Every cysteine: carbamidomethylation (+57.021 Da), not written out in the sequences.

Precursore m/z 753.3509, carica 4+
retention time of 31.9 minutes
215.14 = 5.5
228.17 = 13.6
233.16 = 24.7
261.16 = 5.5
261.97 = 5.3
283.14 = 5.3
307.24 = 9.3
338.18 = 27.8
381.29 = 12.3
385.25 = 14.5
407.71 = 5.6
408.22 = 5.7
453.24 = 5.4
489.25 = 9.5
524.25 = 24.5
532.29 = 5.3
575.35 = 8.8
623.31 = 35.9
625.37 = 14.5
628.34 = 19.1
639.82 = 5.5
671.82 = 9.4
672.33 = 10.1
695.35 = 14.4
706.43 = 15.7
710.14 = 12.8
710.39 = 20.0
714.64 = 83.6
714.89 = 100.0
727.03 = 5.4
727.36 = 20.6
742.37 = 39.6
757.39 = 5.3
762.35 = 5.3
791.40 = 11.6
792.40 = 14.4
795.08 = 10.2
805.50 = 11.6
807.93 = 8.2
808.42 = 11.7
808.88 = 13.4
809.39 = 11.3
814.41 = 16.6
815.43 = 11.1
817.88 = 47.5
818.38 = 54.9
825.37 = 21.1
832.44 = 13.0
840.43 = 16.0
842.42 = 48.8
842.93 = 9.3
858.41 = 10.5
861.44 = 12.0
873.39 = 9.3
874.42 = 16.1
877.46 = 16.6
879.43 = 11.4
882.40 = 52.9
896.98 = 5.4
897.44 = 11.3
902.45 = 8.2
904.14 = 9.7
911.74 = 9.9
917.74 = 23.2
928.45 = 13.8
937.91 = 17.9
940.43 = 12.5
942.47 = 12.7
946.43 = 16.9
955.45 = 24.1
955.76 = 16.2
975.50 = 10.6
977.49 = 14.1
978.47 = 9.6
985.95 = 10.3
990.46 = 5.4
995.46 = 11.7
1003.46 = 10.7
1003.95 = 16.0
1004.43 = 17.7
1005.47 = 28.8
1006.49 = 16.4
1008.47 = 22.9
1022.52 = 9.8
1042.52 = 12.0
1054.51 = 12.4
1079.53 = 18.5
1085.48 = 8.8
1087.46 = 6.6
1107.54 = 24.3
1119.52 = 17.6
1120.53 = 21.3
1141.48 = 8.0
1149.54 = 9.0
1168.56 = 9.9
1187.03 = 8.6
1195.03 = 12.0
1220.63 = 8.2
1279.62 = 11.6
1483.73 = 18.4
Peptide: FLDRYFYNQEEYVRFDSDVGEYR, 0.99
Modifications: none
Error: +5.8 ppm
Intensity explained: 31%
Bond coverage: 14 of 22
Peak identities: 338.18 = y2, 524.25 = y4, 623.31 = y5, 825.37 = y7, 1087.46 = y9, 671.82 = y11^2, 817.88 = y13^2, 882.40 = y14^2, 946.43 = y15^2, 1003.46 = y16^2, 261.16 = b2, 532.29 = b4, 695.35 = b5, 842.42 = b6, 1005.47 = b7, 1119.52 = b8, 808.88 = y13-H2O^2, 873.39 = y14-H2O^2, 937.91 = y15-NH3^2, 233.16 = a2, 818.38 = y13^2 isotope, 1120.53 = b8 isotope

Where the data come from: organism=Homo sapiens. Sample details: material: extracellular vesicles from monocyte-derived macrophages. Fragmentation | HCD.